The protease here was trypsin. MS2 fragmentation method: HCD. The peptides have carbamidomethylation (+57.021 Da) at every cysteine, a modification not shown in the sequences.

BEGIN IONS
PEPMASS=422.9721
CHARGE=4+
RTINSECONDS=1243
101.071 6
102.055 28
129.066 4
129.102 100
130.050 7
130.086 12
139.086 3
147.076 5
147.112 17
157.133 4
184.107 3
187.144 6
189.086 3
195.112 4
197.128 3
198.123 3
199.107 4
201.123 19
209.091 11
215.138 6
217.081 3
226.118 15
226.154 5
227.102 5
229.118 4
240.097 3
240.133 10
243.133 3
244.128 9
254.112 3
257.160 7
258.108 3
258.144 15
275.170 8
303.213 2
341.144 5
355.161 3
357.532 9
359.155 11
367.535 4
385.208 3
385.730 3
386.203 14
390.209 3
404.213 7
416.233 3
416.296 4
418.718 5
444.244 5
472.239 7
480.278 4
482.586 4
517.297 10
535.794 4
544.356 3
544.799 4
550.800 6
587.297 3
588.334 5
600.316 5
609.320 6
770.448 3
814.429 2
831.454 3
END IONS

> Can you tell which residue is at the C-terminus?
It is lysine (K).

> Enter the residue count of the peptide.
14 residues.

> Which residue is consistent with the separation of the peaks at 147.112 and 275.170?
Gap: 128.058 | Match: glutamine (Q) | Residue mass: 128.059

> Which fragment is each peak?
imm. Q 101.071
imm. E 102.055
y1-18 129.102
y1-17 130.086
y1 147.112
b2-18 226.118
b2-17 227.102
b2 244.128
y2-18 257.160
y2-17 258.144
y2 275.170
b3-18 341.144
b3 359.155
y3-18 386.203
y3 404.213
y7^2 416.233
prec-17^4 418.718
y11^3 444.244
b4 472.239
y8^2 480.278
y12^3 482.586
y4 517.297
y9-18^2 535.794
y9^2 544.799
y5 588.334
y10-18^2 600.316
y10^2 609.320
y7-17 814.429
y7 831.454

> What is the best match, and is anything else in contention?
DKDLEEKDKALEQK
Confidence: 99%

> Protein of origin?
Microtubule-associated protein 1A (MAP1A, P78559), residues 1433 to 1446.

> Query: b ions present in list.
b2, b3 and b4.